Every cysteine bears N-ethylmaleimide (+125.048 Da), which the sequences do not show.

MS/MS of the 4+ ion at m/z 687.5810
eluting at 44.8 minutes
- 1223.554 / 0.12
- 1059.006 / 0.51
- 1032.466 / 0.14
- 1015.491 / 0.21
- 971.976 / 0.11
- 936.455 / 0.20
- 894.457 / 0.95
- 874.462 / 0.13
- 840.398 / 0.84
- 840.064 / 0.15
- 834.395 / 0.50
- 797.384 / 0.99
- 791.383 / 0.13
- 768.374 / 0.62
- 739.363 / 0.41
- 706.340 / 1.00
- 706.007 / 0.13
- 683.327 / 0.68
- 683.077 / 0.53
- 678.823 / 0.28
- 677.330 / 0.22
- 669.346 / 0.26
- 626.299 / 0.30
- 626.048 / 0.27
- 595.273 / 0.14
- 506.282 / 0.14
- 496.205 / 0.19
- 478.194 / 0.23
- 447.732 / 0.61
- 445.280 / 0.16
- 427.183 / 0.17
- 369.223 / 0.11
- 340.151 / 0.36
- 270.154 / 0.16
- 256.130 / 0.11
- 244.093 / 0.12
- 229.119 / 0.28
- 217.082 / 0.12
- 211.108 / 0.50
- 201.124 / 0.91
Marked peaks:
y2+	270.154
y3+	369.223
y4+	506.282
y5+	669.346
y7+	894.457
y7++	447.732
y16++	936.455
y17++	971.976
y18++	1015.491
y18+++	677.330
y19++	1059.006
y19+++	706.340
y20+++	739.363
y21+++	768.374
y22+++	797.384
y23+++	840.398
b2+	229.119
b2-H2O+	211.108
b3-H2O+	340.151
b4-H2O+	427.183
a2+	201.124
p-H2O++++	683.077
p-NH3++++	683.327
internal ES	217.082
internal AGD	244.093
Peptide: EVESSVSSAGDK(+8.01)K(+8.01)EEGSMPQYHVDK(+8.01)
Confidence: confident
Monoisotopic mass: 2746.2818 Da
Matched intensity: 79%
Order not fixed by the main ion series: E1-V2, G10-M18, P19-Q20, D24-K25

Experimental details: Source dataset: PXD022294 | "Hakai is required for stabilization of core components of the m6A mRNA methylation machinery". The material is from Drosophila melanogaster. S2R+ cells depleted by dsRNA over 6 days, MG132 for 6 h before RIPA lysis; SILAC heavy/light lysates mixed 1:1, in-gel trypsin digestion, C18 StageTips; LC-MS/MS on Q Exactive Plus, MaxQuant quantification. Sample conditions: strain: S2R+; material: cells; silac mix: Hakai knockdown (heavy) vs lacZ control knockdown (light), forward. Protease for the digest: trypsin. The fragmentation method was HCD, and the measurements were made on Q Exactive Plus.